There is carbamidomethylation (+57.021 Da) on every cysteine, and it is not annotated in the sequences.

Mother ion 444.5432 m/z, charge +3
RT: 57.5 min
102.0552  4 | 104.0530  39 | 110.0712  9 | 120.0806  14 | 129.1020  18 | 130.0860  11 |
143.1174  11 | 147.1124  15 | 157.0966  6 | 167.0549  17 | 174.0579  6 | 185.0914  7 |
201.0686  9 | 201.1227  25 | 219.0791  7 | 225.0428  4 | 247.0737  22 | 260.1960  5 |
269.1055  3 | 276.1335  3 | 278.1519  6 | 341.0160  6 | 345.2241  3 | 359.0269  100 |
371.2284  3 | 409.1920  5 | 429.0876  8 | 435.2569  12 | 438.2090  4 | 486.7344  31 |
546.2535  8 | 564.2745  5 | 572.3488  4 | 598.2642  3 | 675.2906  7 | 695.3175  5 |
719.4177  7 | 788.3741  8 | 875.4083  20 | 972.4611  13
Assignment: MDLPSLEHMMK
Match probability: 99%
Modifications: none; Elemental formula: C56H94N14O17S3; Precursor error: -0.4 ppm; Protein match: Spermatogenesis-associated protein 32 (SPATA32, Q96LK8); Protein's organism: Homo sapiens; Neutral mass: 1330.608 Da; Stretches of unproven order: M1-D2
Peak assignments: 102.06 is imm(E), 104.05 is imm(M), 110.07 is imm(H), 129.10 is y1-H2O, 130.09 is y1-NH3, 147.11 is y1, 157.10 is int PS-CO, 185.09 is int PS, 201.12 is int SL, 219.08 is a2, 247.07 is b2, 269.11 is int HM, 278.15 is y2, 409.19 is y3, 438.21 is y7²⁺, 486.73 is y8²⁺, 546.25 is y4, 564.27 is int PSLEH, 675.29 is y5, 695.32 is int PSLEHM, 788.37 is y6, 875.41 is y7, 972.46 is y8

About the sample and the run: The sample comes from Homo sapiens. Conditions of this sample: material: ejaculated spermatozoa. Protease for the digest: trypsin. Tandem mass spectra were obtained by HCD.